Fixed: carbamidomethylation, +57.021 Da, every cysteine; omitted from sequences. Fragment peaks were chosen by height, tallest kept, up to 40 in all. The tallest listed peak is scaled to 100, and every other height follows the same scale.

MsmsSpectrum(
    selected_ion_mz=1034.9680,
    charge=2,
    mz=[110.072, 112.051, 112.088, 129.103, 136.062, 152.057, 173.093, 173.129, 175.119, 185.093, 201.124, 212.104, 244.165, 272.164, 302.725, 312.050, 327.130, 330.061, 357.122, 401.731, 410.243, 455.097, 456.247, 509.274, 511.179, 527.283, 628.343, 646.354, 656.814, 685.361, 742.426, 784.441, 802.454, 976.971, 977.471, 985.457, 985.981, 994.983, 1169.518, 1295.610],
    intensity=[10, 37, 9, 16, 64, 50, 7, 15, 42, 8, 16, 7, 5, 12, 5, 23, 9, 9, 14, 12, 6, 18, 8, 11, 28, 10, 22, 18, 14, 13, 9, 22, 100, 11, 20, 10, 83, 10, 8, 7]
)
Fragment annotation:
y1 +R	175.119
y7	802.454
b2 +SL	201.124
b3 +A	272.164
b10	985.457
y7-H2O	784.441
y12-H3PO4(2+)	656.814
b5-H2O	456.247
b6-H2O	527.283
b12-H3PO4	1169.518
a2	173.129
a3	244.165
p-H3PO4(2+)	985.981
int(AT)	173.093
int(PS)	185.093
int(NP)	212.104
int(PND)	327.130
int(PSSSLR)	628.343
R-NH3 immonium	112.088
Best match: SLATTANPNDS[+79.9663]DPSSSLRR, 0.90
Modifications: phosphorylation on S11
Calculated monoisotopic mass: 2067.9222 Da
Mass error: -0.4 ppm
Matched intensity: 51%
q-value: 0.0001
Species: Neurospora crassa
Precursor neutral mass: 2067.921 Da

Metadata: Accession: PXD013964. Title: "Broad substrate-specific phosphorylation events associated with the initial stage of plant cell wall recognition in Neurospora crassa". The material is from Neurospora crassa. Recorded for this sample: strain: FGSC 2489; genotype: wild type; medium: Vogel's salts, pre-grown on 2% sucrose; treatment: D-xylose; dose: 2 mM; time: 2 minute; extract: IMAC phosphopeptide enrichment. Digestion of the proteins employed trypsin. Instrument used: Q Exactive.